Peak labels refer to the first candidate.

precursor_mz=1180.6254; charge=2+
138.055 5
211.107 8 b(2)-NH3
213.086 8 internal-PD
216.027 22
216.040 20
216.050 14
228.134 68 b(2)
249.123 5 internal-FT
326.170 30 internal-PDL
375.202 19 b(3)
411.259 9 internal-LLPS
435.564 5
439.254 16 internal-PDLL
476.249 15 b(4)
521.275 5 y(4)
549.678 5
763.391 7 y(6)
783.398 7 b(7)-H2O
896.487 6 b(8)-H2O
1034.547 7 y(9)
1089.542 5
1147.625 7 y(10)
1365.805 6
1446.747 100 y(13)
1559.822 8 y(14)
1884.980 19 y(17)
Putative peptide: VQFTPDLLPSDITGIEIYNPK [very likely]
Chemical formula: C109H170N24O34 | Precursor error: +2.2 ppm | Protein: ATPase associated with various cellular activities, AAA_3 (NAMH_0439, B9L899) | Location: 73-93 | Measured neutral mass: 2359.236 Da

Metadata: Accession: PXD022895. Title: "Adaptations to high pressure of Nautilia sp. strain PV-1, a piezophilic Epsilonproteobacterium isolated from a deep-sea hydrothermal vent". Species: Nautilia sp. PV-1. The sample: strain: PV-1; material: cells; genome: NZ_CP026530. enzyme=trypsin. The mass spectrometer used for acquisition was Q Exactive HF.